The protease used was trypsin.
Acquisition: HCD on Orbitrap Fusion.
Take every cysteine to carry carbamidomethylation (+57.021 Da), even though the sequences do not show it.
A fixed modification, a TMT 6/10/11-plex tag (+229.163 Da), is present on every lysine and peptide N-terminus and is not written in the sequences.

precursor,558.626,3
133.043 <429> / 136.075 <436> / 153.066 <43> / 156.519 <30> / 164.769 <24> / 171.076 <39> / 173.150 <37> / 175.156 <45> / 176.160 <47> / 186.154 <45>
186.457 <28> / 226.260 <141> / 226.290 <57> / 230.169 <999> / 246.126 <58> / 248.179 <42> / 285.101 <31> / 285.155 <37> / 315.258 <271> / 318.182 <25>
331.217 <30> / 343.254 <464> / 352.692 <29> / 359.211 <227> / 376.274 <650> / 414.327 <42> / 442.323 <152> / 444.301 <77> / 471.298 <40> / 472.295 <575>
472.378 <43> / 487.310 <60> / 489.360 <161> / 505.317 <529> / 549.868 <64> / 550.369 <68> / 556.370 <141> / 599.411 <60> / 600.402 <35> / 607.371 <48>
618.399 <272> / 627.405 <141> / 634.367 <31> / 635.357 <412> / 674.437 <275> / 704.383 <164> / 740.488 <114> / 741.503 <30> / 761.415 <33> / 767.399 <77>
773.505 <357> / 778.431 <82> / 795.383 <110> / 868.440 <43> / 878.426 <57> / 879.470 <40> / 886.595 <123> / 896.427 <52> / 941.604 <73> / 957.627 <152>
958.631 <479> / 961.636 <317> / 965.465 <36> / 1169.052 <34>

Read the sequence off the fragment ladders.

The neutral mass of the precursor (m/z 558.626, 3+) is 1672.856 Da.

Take water plus a proton (19.018) as the start and read the y series from the C-terminus:
y1 376.274: +357.256 = K(+229.16)
y2 505.317: +129.043 = E
y3 618.399: +113.082 = L/I
y4 778.431: +160.032 = C(+57.02)
y5 879.470: +101.039 = T
From the final y ion to the whole peptide (MH+): 794.39 = residues not identified by this step

b ions: N-terminus first, starting mass one proton (1.007):
b1 359.211: +358.204 = E with the terminal +229.16
b2 472.295: +113.084 = L/I
b3 635.357: +163.062 = Y
b4 795.383: +160.026 = C(+57.02)
b5 896.427: +101.044 = T

With a calculated mass of 1672.857 Da, ELYCTCLEK is the matched peptide. These steps cannot tell L from I.

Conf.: 99%
Peak identities:
imm. C(cam): 133.043
imm. Y: 136.075
whole tag: 230.169
a_1: 331.217
b_1: 359.211
y_1: 376.274
a_2: 444.301
b_2: 472.295
y_2-H2O: 487.310
y_2: 505.317
y_3: 618.399
b_3: 635.357
y_4: 778.431
b_4: 795.383
a_5: 868.440
b_5-H2O: 878.426
y_5: 879.470
b_5: 896.427